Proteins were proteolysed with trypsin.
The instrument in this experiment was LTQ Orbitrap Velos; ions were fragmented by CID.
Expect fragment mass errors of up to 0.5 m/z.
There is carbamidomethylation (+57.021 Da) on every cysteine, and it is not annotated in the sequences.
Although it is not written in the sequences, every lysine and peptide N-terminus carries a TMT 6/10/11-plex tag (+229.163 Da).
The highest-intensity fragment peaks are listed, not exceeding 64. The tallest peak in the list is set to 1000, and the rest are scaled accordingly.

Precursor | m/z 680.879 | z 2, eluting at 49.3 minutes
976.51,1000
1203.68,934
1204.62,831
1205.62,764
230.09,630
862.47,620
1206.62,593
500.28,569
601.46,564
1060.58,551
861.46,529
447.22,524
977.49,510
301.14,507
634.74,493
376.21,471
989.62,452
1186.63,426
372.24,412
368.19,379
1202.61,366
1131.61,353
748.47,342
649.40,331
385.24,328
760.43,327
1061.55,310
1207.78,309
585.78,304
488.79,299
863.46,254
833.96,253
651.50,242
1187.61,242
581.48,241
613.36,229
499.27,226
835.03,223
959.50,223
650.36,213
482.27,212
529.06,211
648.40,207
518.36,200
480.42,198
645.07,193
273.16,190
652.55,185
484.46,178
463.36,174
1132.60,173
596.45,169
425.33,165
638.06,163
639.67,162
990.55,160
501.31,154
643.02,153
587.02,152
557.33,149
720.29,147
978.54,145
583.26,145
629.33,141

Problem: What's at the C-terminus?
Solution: Arginine, i.e. R.

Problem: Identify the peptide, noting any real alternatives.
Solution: AAQTFNNPLR
Confidence in the match: 99%
Other candidates: none

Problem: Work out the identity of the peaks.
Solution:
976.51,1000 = b(7)
1203.68,934 = unassigned
1204.62,831 = unassigned
1205.62,764 = unassigned
230.09,630 = unassigned
862.47,620 = b(6)
1206.62,593 = unassigned
500.28,569 = b(3)
601.46,564 = b(4)
1060.58,551 = y(9)
861.46,529 = y(7)
447.22,524 = unassigned
977.49,510 = b(7) isotope
301.14,507 = b(1)
634.74,493 = unassigned
376.21,471 = unassigned
989.62,452 = y(8)
1186.63,426 = b(9)
372.24,412 = b(2)
368.19,379 = unassigned
1202.61,366 = unassigned
1131.61,353 = unassigned
748.47,342 = b(5)
649.40,331 = unassigned
385.24,328 = y(3)
760.43,327 = y(6)
1061.55,310 = y(9) isotope
1207.78,309 = unassigned
585.78,304 = unassigned
488.79,299 = unassigned
863.46,254 = b(6) isotope
833.96,253 = unassigned
651.50,242 = unassigned
1187.61,242 = b(9) isotope
581.48,241 = unassigned
613.36,229 = y(5)
499.27,226 = y(4)
835.03,223 = unassigned
959.50,223 = b(7)-NH3
650.36,213 = unassigned
482.27,212 = b(3)-H2O or y(4)-NH3
529.06,211 = unassigned
648.40,207 = unassigned
518.36,200 = unassigned
480.42,198 = unassigned
645.07,193 = unassigned
273.16,190 = a(1)
652.55,185 = unassigned
484.46,178 = unassigned
463.36,174 = unassigned
1132.60,173 = unassigned
596.45,169 = unassigned
425.33,165 = unassigned
638.06,163 = unassigned
639.67,162 = unassigned
990.55,160 = y(8) isotope
501.31,154 = b(3) isotope
643.02,153 = unassigned
587.02,152 = unassigned
557.33,149 = unassigned
720.29,147 = unassigned
978.54,145 = unassigned
583.26,145 = b(4)-H2O
629.33,141 = unassigned

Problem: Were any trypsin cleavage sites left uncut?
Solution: No, none.

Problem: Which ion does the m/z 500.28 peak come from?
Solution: m/z 500.28 is assigned as b(3), that is, the first 3 residues (AAQ), charge 1+.